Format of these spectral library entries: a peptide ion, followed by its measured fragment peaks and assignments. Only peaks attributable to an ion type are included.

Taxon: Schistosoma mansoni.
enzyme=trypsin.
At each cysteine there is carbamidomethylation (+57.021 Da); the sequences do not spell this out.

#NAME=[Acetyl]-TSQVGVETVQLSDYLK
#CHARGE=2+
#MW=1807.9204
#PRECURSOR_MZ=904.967
Peak	ProductMz	INTENSITY	assignment
1	1351.707	1000	y12
2	216.098	685	internal SQ
3	359.156	514	b3
4	458.226	444	b4
5	515.246	362	b5
6	1195.623	331	y10
7	144.065	315	b1
8	341.146	290	b3-H2O
9	625.319	266	y5
10	866.458	230	y7
11	129.102	181	y1-H2O
12	136.076	158	Imm-Y
13	198.087	121	internal SQ-H2O
14	1066.574	118	y9
15	213.087	101	b2-H2O
16	147.113	99	y1
17	849.444	96	y7-NH3
18	614.316	85	b6
19	423.261	81	y3
20	538.289	78	y4
21	738.401	76	y6
22	479.216	61	internal LSDY
23	228.135	46	internal QV
24	430.231	40	a4
25	130.086	35	y1-NH3
26	157.097	31	internal VG
Chance of being right: 99%

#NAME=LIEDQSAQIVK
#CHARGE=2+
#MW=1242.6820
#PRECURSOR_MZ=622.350
Peak	ProductMz	INTENSITY	assignment
1	199.180	1000	a2
2	1017.521	627	y9
3	888.481	270	y8
4	86.094	204	Imm-L/I
5	645.393	190	y6
6	227.175	190	b2
7	129.102	168	y1-H2O
8	147.113	162	y1
9	999.506	125	y9-H2O
10	101.071	88	Imm-Q
11	773.449	86	y7
12	487.324	82	y4
13	359.265	81	y3
14	130.086	74	y1-NH3
15	287.135	53	internal QSA
16	246.182	48	y2
17	558.363	36	y5
18	244.092	29	internal DQ
19	756.428	25	y7-NH3
20	102.055	24	Imm-E
21	400.219	24	internal SAQI
22	200.103	23	internal AQ
Chance of being right: 99%

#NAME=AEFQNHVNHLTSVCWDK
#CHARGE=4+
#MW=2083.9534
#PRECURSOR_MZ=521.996
Peak	ProductMz	INTENSITY	assignment
1	895.399	1000	y7
2	173.092	816	a2
3	608.252	429	y4
4	794.351	392	y6
5	1008.481	290	y8
6	448.219	290	y3
7	159.092	242	Imm-W
8	201.087	224	b2
9	147.111	197	y1
10	462.145	192	internal CWD
11	262.140	190	y2
12	252.110	143	internal NH
13	351.178	127	internal NHV
14	319.124	120	internal CW-CO
15	707.321	114	y5
16	276.135	91	internal FQ
17	347.118	60	internal CW
18	1259.591	59	y10
19	347.140	43	internal SVC
20	251.150	40	internal HL
Chance of being right: 99%

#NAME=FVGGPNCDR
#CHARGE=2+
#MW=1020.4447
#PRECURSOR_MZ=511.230
Peak	ProductMz	INTENSITY	assignment
1	775.315	1000	y7
2	120.081	845	Imm-F
3	219.149	475	a2
4	129.102	217	internal VG-CO
5	72.080	214	Imm-V
6	175.119	154	y1
7	661.272	92	y5
8	247.144	67	b2
9	718.293	58	y6
10	564.219	39	y4
11	758.289	38	y7-NH3
12	450.178	27	y3
13	874.381	25	y8
14	212.103	22	internal PN
15	87.056	22	Imm-N
16	88.040	21	Imm-D
17	157.097	10	internal VG
Chance of being right: 99%

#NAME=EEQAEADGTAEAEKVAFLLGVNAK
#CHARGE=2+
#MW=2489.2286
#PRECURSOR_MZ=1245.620
Peak	ProductMz	INTENSITY	assignment
1	369.140	1000	b3-H2O
2	932.554	989	y9
3	488.282	917	y5
4	332.193	714	y3
5	601.368	656	y6
6	1559.874	639	y15
7	714.454	586	y7
8	1031.624	582	y10
9	1359.793	563	y13
10	1717.944	547	y17
11	440.178	439	b4-H2O
12	387.151	404	b3
13	861.516	378	y8
14	1832.958	346	y18
15	587.231	313	b5
16	201.087	311	internal AE
17	458.187	297	b4
18	241.082	286	b2-H2O
19	1159.719	280	y11
20	259.092	279	b2
21	315.166	261	y3-NH3
22	569.221	216	b5-H2O
23	329.146	178	internal EQA
24	1488.835	172	y14
25	218.150	142	y2
26	1700.930	137	y17-NH3
27	312.120	94	internal EAE-H2O
28	559.236	92	a5
29	658.266	90	b6
30	258.108	87	internal EQ
31	984.400	86	b10-H2O
32	311.134	84	internal EQA-H2O
33	183.076	79	internal AE-H2O
34	458.227	78	internal EAEK
35	431.263	76	y4
36	330.130	67	internal EAE
37	428.250	65	internal AEKV
38	697.423	64	y7-NH3
Chance of being right: 99%